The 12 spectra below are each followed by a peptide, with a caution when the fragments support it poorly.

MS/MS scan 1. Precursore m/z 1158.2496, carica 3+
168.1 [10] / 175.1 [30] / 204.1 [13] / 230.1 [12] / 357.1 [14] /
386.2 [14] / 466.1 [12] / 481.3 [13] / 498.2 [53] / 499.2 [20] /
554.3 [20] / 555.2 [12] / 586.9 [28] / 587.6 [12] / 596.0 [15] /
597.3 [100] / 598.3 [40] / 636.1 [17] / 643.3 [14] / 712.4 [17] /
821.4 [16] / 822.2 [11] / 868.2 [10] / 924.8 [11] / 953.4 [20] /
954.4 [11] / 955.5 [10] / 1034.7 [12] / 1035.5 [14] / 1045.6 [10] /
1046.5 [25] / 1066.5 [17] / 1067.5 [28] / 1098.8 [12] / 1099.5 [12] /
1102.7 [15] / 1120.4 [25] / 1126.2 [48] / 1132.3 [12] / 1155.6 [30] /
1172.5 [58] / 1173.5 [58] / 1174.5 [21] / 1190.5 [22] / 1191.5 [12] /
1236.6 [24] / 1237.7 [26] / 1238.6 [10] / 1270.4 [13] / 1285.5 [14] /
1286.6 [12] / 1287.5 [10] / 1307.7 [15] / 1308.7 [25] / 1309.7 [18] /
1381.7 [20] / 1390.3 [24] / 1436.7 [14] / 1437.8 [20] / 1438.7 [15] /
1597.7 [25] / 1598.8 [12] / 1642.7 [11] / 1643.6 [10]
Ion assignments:
| m/z | ion |
|---|---|
| 175.1 | y1 +R |
| 498.2 | y4 +PLL |
| 597.3 | y5 +V |
| 712.4 | y6 +D |
| 1066.5 | y9 +LQL |
| 1236.6 | y11 +GL |
| 1307.7 | y12 +A |
| 1436.7 | y13 +E |
| 924.8 | y16^2 +DHC[Carbamidomethyl] |
| 1045.6 | y19^2 +PSG |
| 386.2 | b1 +[TMT6plex]-R |
| 1155.6 | b8 |
| 1270.4 | b9 +D |
| 481.3 | y4-17 |
| 554.3 | b3-18 |
| 1172.5 | b9-98 |
| 586.9 | b9-98^2 |
| 1285.5 | b10-98 |
| 643.3 | b10-98^2 |
| 821.4 | b14-98^2 |
| 1034.7 | b17-98^2 |
| 1098.8 | b19-98^2 |
| 636.1 | y17^3 or b9^2 |
| 953.4 | y8 or y17^2 |
| 499.2 | y4 M+1 |
| 598.3 | y5 M+1 |
| 1286.6 | b10-98 M+1 |
Candidates, best first:
1. [TMT6plex]-RVSSSS[Phospho]ELDLPSGDHC[Carbamidomethyl]EAGLLQLDVPLLR (35%)
2. [TMT6plex]-RVSSS[Phospho]SELDLPSGDHC[Carbamidomethyl]EAGLLQLDVPLLR (25%)
3. [TMT6plex]-RVSS[Phospho]SSELDLPSGDHC[Carbamidomethyl]EAGLLQLDVPLLR (20%)
4. [TMT6plex]-RVS[Phospho]SSSELDLPSGDHC[Carbamidomethyl]EAGLLQLDVPLLR (15%)
Too few site-determining ions to place the modification firmly.
From protein: Unconventional myosin-XVIIIa (MYO18A, Q92614)

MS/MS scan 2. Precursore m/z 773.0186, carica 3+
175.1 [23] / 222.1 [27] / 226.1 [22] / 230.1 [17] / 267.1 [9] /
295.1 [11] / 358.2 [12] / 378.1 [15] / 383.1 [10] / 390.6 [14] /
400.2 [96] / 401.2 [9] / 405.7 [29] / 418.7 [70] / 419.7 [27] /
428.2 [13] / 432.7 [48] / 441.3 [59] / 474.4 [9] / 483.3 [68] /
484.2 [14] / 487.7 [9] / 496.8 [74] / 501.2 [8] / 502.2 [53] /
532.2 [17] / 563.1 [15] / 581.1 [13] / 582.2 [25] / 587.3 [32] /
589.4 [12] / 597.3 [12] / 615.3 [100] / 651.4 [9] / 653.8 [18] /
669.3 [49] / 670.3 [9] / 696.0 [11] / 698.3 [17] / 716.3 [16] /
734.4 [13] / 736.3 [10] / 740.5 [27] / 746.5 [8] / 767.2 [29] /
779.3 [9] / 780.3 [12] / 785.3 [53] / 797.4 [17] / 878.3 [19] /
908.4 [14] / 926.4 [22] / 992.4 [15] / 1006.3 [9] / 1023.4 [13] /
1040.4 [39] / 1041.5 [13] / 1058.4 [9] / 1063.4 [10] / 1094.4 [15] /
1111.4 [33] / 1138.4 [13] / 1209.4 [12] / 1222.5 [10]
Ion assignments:
| m/z | ion |
|---|---|
| 175.1 | y1 +R |
| 400.2 | y3 +PQ |
| 1138.4 | y9 |
| 1209.4 | y10 +A |
| 669.3 | y11^2 +Q |
| 908.4 | y15^2 |
| 358.2 | b1 +[TMT6plex]-Q |
| 502.2 | b3 +GS |
| 615.3 | b4 +I |
| 716.3 | b5 +T |
| 383.1 | y3-17 |
| 483.3 | y4-98 |
| 563.1 | y4-18 |
| 582.2 | y5-98 |
| 797.4 | y7-98 |
| 878.3 | y7-17 |
| 926.4 | y8-98 |
| 1040.4 | y9-98 |
| 597.3 | b4-18 |
| 698.3 | b5-18 |
| 785.3 | b6-98 |
| 1023.4 | b17-98^2 |
| 587.3 | a4 |
| 581.1 | y4 or b9-18^2 |
| 740.5 | precursor-98^3 |
| 401.2 | y3 M+1 |
| 1041.5 | y9-98 M+1 |
Candidates, best first:
1. [TMT6plex]-QGSITS[Phospho]PQANEQSVT[Phospho]PQR (95%)
Calculated monoisotopic mass: 2316.0351 Da
Error: -0.5 ppm
Bonds covered: 9 of 17
From protein: Serine/arginine repetitive matrix protein 2 (SRRM2, Q9UQ35)

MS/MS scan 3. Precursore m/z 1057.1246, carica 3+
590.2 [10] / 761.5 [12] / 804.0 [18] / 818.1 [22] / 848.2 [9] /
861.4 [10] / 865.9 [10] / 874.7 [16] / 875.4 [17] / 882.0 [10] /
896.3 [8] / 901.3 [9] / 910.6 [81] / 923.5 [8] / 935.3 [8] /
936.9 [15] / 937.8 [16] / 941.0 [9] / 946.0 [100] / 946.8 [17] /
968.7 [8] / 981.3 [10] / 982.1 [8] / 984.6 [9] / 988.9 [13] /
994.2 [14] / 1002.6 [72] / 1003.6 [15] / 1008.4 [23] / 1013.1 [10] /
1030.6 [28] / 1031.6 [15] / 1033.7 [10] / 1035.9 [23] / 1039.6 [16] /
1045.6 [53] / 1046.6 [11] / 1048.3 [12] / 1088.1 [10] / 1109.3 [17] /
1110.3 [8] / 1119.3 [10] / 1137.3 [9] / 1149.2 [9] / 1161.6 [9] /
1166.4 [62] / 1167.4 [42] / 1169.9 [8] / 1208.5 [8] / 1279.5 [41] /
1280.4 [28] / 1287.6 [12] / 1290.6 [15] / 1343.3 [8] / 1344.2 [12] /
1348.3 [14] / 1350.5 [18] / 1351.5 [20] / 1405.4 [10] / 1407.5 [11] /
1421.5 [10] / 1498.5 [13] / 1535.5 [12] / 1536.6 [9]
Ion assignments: no assignments
Candidates, best first: none found

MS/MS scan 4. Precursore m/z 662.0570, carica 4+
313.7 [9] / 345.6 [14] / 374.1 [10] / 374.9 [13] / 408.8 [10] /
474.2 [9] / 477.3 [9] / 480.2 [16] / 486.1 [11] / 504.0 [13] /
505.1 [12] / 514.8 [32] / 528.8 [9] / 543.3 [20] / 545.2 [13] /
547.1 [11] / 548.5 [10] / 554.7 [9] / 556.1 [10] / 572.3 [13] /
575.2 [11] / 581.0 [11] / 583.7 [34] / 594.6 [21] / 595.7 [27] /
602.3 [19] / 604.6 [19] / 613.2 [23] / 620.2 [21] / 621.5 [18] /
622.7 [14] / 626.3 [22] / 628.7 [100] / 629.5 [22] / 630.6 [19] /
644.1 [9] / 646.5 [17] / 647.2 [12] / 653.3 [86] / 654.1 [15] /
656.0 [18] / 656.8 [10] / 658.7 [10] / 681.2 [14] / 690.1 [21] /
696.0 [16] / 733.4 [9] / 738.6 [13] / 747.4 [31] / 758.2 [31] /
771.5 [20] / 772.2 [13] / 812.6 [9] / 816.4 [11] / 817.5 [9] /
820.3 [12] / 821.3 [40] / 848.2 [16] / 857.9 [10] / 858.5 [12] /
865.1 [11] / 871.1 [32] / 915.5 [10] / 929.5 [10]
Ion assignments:
| m/z | ion |
|---|---|
| 681.2 | y11^2 |
| 820.3 | y13^2 +YD |
| 871.1 | y14^2 +T |
| 543.3 | b3 +[TMT6plex]-VVD |
| 747.4 | b5 +FG |
| 514.8 | y13-98^3 |
| 816.4 | b6-18 |
| 758.2 | b19-98^3 |
Candidates, best first:
1. [TMT6plex]-VVDFGSATYDDEHHS[Phospho]TLVSTR (35%)
2. [TMT6plex]-VVDFGSATYDDEHHSTLVS[Phospho]TR (25%)
3. [TMT6plex]-VVDFGSATYDDEHHST[Phospho]LVSTR (25%)
4. [TMT6plex]-VVDFGSATYDDEHHSTLVST[Phospho]R (10%)
Too few site-determining ions to place the modification firmly.

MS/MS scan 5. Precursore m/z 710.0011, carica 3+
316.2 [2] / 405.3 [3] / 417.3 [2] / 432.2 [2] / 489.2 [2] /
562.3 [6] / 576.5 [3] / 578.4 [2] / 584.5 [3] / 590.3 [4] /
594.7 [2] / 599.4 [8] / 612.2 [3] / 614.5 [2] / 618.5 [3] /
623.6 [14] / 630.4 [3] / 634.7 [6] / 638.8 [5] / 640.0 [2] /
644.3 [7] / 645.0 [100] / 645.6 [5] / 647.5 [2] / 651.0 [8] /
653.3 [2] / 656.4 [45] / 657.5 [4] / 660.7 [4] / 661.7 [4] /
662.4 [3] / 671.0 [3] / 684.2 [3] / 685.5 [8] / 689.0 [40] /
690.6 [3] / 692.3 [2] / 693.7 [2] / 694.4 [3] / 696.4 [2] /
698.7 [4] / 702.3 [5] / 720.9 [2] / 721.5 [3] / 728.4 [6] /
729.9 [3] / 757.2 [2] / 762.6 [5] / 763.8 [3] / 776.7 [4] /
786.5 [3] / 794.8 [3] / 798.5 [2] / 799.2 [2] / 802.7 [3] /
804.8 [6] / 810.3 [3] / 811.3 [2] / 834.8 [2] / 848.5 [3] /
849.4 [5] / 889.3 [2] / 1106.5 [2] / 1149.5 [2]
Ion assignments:
| m/z | ion |
|---|---|
| 432.2 | y4 |
| 689.0 | y7 +ISG |
| 685.5 | y12-18^2 |
| 405.3 | b6-98^2 |
Candidates, best first:
1. [TMT6plex]-AIGRLS[Phospho]S[Phospho]M[Oxidation]AM[Oxidation]ISGLSGR (65%)
2. [TMT6plex]-AIGRLS[Phospho]SM[Oxidation]AM[Oxidation]IS[Phospho]GLSGR (25%)
Too few site-determining ions to place the modification firmly.
From protein: Myosin light chain kinase, smooth muscle (MYLK, Q15746)

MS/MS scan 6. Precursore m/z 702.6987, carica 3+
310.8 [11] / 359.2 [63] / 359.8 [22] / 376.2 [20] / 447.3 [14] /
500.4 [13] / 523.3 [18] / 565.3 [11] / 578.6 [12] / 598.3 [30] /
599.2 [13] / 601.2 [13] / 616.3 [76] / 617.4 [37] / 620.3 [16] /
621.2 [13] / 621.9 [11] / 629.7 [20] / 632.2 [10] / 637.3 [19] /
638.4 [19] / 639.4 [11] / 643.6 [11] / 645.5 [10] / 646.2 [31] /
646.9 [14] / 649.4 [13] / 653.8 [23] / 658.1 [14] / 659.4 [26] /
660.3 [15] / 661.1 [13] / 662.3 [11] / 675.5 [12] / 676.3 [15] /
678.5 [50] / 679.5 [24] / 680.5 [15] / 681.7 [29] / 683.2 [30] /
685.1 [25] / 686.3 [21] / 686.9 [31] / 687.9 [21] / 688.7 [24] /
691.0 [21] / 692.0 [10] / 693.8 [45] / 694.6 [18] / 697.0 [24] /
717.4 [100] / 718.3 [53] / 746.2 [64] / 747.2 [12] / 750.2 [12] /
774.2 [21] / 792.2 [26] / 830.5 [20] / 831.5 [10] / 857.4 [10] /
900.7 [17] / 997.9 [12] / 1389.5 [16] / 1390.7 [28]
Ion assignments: no assignments
Candidates, best first: no reliable match

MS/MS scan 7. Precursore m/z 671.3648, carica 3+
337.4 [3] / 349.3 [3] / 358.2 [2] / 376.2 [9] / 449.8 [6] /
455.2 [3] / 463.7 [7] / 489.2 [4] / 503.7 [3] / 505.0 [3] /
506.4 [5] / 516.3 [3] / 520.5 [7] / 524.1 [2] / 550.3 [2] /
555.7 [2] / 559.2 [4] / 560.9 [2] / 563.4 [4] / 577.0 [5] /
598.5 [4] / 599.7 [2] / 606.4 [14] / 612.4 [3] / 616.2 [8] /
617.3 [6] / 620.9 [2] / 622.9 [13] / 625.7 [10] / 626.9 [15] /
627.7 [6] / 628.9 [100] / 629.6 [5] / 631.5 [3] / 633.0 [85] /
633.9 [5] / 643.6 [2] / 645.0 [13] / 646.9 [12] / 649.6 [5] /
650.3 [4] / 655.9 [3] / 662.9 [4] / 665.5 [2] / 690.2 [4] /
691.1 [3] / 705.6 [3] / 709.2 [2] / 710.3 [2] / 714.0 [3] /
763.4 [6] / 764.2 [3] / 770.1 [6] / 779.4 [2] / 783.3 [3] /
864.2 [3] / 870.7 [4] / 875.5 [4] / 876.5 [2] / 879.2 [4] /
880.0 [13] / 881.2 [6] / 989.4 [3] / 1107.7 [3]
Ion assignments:
| m/z | ion |
|---|---|
| 376.2 | y1 +K[TMT6plex] |
| 505.0 | y2 +E |
| 633.0 | y3 +Q |
| 625.7 | b9^2 |
| 463.7 | b7-98^2 |
| 645.0 | a4 |
| 633.9 | y3 M+1 |
Candidates, best first:
1. [TMT6plex]-SLSRPSS[Phospho]LIEQEK[TMT6plex] (40%)
2. [TMT6plex]-SLS[Phospho]RPSSLIEQEK[TMT6plex] (20%)
3. [TMT6plex]-SLSRPS[Phospho]SLIEQEK[TMT6plex] (20%)
4. [TMT6plex]-S[Phospho]LSRPSSLIEQEK[TMT6plex] (15%)
Too few site-determining ions to place the modification firmly.
From protein: A-kinase anchor protein 13 (AKAP13, Q12802)

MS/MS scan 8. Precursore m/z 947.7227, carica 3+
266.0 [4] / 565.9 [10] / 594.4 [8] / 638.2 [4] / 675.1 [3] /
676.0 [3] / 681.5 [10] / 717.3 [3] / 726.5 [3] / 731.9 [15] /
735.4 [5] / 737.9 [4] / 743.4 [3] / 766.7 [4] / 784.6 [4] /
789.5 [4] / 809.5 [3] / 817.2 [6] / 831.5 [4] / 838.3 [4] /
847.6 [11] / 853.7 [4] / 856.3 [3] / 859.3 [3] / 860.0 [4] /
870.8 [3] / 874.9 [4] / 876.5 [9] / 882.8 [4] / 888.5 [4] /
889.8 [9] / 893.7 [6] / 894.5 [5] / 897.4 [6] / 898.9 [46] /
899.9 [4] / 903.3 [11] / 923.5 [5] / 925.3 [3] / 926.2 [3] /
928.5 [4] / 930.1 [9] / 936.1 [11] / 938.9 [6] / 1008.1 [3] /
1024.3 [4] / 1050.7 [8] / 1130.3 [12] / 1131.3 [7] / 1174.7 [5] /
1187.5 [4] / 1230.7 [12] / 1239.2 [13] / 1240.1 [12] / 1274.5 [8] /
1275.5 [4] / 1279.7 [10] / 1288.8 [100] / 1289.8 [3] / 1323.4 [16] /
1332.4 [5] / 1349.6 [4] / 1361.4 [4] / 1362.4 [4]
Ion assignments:
| m/z | ion |
|---|---|
| 266.0 | y2 +SC[Carbamidomethyl] |
| 936.1 | y8 |
| 1130.3 | y10 +PP |
| 565.9 | y10^2 |
| 1187.5 | y11 +G |
| 594.4 | y11^2 |
| 1274.5 | y12 +S |
| 1361.4 | y13 +S |
| 681.5 | y13^2 |
| 737.9 | y14^2 +L |
| 1050.7 | b18^2 |
| 1239.2 | b21^2 +TM[Oxidation]E |
| 1288.8 | b22^2 +V |
| 1024.3 | b7-98 |
| 735.4 | b12-98^2 |
| 1323.4 | b23-18^2 or b23-17^2 |
| 1131.3 | y10 M+1 |
| 1275.5 | y12 M+1 |
| 1362.4 | y13 M+1 |
Candidates, best first:
1. [TMT6plex]-TLSQS[Phospho]S[Phospho]ESGTLSSGPPGHTM[Oxidation]EVSC[Carbamidomethyl] (15%)
2. [TMT6plex]-TLS[Phospho]QSS[Phospho]ESGTLSSGPPGHTM[Oxidation]EVSC[Carbamidomethyl] (15%)
3. [TMT6plex]-TLSQS[Phospho]SES[Phospho]GTLSSGPPGHTM[Oxidation]EVSC[Carbamidomethyl] (10%)
4. [TMT6plex]-TLS[Phospho]QS[Phospho]SESGTLSSGPPGHTM[Oxidation]EVSC[Carbamidomethyl] (10%)
Too few site-determining ions to place the modification firmly.

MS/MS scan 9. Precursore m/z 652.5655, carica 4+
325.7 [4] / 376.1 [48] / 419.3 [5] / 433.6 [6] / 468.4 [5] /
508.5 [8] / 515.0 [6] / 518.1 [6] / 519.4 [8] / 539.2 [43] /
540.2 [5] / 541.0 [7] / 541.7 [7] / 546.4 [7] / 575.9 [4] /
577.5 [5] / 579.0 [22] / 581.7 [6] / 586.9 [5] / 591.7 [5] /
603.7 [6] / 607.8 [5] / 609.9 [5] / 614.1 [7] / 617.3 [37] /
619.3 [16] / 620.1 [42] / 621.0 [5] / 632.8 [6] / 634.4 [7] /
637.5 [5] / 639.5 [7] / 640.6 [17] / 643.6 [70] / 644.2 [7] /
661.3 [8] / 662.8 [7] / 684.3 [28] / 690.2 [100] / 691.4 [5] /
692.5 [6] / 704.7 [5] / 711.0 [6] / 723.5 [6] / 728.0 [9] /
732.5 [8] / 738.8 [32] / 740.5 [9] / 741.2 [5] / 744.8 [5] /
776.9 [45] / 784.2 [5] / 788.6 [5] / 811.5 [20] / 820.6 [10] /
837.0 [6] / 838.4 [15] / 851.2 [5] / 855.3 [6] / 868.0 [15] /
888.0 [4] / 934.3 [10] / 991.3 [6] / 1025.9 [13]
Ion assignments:
| m/z | ion |
|---|---|
| 376.1 | y1 +K[TMT6plex] |
| 1025.9 | b14^2 |
| 740.5 | b3-18 |
Candidates, best first:
1. [TMT6plex]-NK[TMT6plex]GVQVTVYPDS[Phospho]S[Phospho]GT[Phospho]K[TMT6plex] (45%)
2. [TMT6plex]-NK[TMT6plex]GVQVT[Phospho]VYPDSS[Phospho]GT[Phospho]K[TMT6plex] (15%)
3. [TMT6plex]-NK[TMT6plex]GVQVT[Phospho]VYPDS[Phospho]SGT[Phospho]K[TMT6plex] (15%)
Too few site-determining ions to place the modification firmly.

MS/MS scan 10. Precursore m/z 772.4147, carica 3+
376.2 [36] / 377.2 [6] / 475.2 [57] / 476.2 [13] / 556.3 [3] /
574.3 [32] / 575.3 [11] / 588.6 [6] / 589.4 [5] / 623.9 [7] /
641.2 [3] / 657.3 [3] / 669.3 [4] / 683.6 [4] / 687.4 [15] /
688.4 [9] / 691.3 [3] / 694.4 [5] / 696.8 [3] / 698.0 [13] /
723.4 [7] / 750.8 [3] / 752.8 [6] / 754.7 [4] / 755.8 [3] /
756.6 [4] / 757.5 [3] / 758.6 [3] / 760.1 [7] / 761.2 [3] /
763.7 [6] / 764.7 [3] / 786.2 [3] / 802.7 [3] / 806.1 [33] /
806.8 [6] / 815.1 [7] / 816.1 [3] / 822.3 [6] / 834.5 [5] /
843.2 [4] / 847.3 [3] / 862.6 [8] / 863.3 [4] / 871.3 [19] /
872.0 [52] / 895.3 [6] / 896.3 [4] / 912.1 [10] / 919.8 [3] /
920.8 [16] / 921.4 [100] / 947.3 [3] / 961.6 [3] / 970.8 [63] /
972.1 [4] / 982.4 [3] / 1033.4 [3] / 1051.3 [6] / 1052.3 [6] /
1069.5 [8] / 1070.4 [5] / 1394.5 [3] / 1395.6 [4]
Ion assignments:
| m/z | ion |
|---|---|
| 376.2 | y1 +K[TMT6plex] |
| 475.2 | y2 +V |
| 574.3 | y3 +V |
| 687.4 | y4 +L |
| 834.5 | y5 +F |
| 623.9 | y9^2 |
| 895.3 | b6 |
| 982.4 | b7 +S |
| 1069.5 | b8 +S |
| 641.2 | b10^2 +PD |
| 1394.5 | b11 +L |
| 698.0 | b11^2 |
| 871.3 | b14^2 +SFL |
| 920.8 | b15^2 +V |
| 970.8 | b16^2 +V |
| 556.3 | y3-18 |
| 669.3 | b5-98 |
| 806.1 | b13-18^2 |
| 822.3 | b14-98^2 |
| 862.6 | b14-18^2 |
| 912.1 | b15-18^2 |
| 377.2 | y1 M+1 |
| 476.2 | y2 M+1 |
| 896.3 | b6 M+1 |
| 1070.4 | b8 M+1 |
| 1395.6 | b11 M+1 |
Candidates, best first:
1. [TMT6plex]-LGS[Phospho]AEQSSPDLSFLVVK[TMT6plex] (80%)
2. [TMT6plex]-LGSAEQSS[Phospho]PDLSFLVVK[TMT6plex] (10%)
3. [TMT6plex]-LGSAEQS[Phospho]SPDLSFLVVK[TMT6plex] (10%)
Too few site-determining ions to place the modification firmly.
From protein: DNA-directed primase/polymerase protein (PRIMPOL, Q96LW4)

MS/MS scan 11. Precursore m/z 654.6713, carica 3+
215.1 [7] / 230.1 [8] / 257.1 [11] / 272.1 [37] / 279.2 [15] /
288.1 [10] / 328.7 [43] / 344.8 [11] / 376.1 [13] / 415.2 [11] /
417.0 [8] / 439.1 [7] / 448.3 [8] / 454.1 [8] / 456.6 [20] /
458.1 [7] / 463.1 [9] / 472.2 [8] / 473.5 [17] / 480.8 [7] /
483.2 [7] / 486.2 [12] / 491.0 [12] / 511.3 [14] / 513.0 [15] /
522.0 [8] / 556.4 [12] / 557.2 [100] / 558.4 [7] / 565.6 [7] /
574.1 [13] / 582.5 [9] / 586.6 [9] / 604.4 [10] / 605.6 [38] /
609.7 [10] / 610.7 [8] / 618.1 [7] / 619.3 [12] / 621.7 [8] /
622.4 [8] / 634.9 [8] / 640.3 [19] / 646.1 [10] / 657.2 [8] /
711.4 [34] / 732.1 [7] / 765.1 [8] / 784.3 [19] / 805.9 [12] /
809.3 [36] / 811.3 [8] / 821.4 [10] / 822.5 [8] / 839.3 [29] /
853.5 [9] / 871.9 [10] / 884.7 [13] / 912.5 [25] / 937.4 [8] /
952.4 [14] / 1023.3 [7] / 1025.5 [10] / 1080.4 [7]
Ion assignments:
| m/z | ion |
|---|---|
| 272.1 | y2 +PR |
| 439.1 | y3 +S[Phospho] |
| 809.3 | y7 |
| 937.4 | y8 +Q |
| 415.2 | b2 +[TMT6plex]-GQ |
| 486.2 | b3 +A |
| 557.2 | b4 +A |
| 328.7 | b5^2 +V |
| 784.3 | b6 +Q |
| 912.5 | b7 +Q |
| 1025.5 | b8 +L |
| 454.1 | y4-98 |
| 511.3 | y5-98 |
| 640.3 | y6-98 |
| 711.4 | y7-98 |
| 839.3 | y8-98 |
| 952.4 | y9-98 |
| 1080.4 | y10-98 |
| 458.1 | a3 |
Candidates, best first:
1. [TMT6plex]-GQAAVQQLQAEGLS[Phospho]PR (99%)
Calculated monoisotopic mass: 1960.9934 Da
Error: -0.7 ppm
Bonds covered: 10 of 15

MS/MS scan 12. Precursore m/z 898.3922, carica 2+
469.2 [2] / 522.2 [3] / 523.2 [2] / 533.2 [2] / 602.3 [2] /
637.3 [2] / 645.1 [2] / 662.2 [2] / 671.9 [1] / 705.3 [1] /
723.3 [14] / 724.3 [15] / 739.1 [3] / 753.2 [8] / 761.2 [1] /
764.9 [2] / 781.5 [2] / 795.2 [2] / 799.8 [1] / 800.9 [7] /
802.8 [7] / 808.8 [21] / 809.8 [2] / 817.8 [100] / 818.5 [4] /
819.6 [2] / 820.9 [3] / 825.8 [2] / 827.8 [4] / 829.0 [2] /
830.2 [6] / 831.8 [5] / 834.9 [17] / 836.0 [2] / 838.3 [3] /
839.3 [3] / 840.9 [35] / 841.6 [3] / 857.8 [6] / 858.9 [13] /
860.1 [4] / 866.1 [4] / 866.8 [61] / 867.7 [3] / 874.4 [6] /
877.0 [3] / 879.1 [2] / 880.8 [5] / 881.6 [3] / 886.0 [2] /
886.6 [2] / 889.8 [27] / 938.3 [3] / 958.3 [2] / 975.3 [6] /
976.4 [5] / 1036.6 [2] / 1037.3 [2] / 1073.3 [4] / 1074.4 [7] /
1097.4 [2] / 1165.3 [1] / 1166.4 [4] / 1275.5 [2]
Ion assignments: no assignments
Candidates, best first: no peptide assigned

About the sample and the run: The sample was obtained from Homo sapiens. Note that the instrument was Orbitrap Fusion. MS2 resolution: low (0.5 m/z tolerance).